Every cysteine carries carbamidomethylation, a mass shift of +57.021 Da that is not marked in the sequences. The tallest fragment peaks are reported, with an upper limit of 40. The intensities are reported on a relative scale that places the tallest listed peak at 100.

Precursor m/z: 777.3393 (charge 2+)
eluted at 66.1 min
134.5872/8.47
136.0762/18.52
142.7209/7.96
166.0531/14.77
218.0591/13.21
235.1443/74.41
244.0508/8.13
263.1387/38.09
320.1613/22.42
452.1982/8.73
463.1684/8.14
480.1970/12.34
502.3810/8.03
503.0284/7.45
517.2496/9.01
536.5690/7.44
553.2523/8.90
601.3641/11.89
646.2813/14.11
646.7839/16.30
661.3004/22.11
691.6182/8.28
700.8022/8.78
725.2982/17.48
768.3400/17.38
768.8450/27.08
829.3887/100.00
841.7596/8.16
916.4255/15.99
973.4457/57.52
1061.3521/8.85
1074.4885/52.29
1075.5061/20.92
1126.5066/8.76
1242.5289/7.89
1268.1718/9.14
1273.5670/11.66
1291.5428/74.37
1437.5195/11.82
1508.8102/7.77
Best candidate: YVGCTGSPAGSHTIM[Oxidation], 99%
Mods: oxidation on M15 | Share of listed intensity explained: 77% | Cleavages seen: 9 of 14 | Organism: Saccharomyces cerevisiae | Observed mass: 1552.664 Da | Residues the ladder does not order: Y1-V2, P8-A9, G10-S11, H12-I14
Interpreted peaks: 166.0531 y1, 517.2496 y4, 661.3004 y6, 829.3887 y8, 916.4255 y9, 973.4457 y10, 1074.4885 y11, 1291.5428 y13, 646.2813 y13^2, 263.1387 b2, 320.1613 b3, 480.1970 b4, 725.2982 b7, 235.1443 a2, 452.1982 a4, 768.3400 parent-H2O^2, 218.0591 int GC, 136.0762 immonium Y, 646.7839 y13^2+i, 768.8450 parent-H2O^2+i

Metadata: The biological source of the sample is Saccharomyces cerevisiae. The study maps lysine succinylation of proteins in purified mitochondria of Saccharomyces cerevisiae. Mitoplasts from wild type and an LSC1 deletion strain (succinyl-CoA ligase subunit) were analysed in biological triplicates, with anti-succinyllysine enrichment and a protein background aliquot. The sample: material: mitochondria (mitoplasts); genotype: wild type; extract: anti-succinyllysine enrichment. Protease for the digest: trypsin. Mass spectrometer: LTQ Orbitrap Elite. Fragmentation method: HCD.